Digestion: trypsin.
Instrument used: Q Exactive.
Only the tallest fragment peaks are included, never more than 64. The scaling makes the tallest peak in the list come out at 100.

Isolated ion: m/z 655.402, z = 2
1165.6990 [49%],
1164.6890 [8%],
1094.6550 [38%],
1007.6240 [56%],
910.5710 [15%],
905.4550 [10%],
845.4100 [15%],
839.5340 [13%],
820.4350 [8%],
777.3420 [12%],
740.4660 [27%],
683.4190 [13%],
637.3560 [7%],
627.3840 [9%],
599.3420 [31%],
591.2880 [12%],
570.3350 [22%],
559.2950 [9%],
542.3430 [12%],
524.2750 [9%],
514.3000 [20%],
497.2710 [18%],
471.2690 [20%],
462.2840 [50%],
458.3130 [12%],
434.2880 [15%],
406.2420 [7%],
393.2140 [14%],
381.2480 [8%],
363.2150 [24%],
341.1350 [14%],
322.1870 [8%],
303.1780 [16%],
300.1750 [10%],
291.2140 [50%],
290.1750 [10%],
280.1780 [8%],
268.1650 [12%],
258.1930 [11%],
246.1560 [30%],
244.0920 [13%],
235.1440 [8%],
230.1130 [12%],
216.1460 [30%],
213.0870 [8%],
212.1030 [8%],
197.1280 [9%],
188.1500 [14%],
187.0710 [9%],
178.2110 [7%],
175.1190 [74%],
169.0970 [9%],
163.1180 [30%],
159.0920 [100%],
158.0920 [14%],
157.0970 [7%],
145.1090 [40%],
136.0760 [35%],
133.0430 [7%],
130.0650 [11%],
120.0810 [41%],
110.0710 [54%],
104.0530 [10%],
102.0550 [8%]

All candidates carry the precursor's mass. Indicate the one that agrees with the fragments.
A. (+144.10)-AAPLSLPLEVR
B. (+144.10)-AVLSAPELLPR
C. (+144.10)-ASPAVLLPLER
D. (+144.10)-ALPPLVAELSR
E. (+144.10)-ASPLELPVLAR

Option C: (+144.10)-ASPAVLLPLER. Matched b and y ions stand at 3 for A, 5 for B, 13 for C, 3 for D and 8 for E.

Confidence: 99%
Fragment ions: 102.06 imm E, 145.11 cleaved tag, 158.09 y(1)-NH3, 175.12 y(1), 188.15 a(1), 216.15 b(1), 268.17 internal PAV, 303.18 b(2), 381.25 internal PAVL, 471.27 b(4), 497.27 y(4)-NH3, 514.30 y(4), 542.34 a(5), 570.34 b(5), 627.38 y(5), 683.42 b(6), 740.47 y(6), 839.53 y(7), 910.57 y(8), 1007.62 y(9), 1094.66 y(10)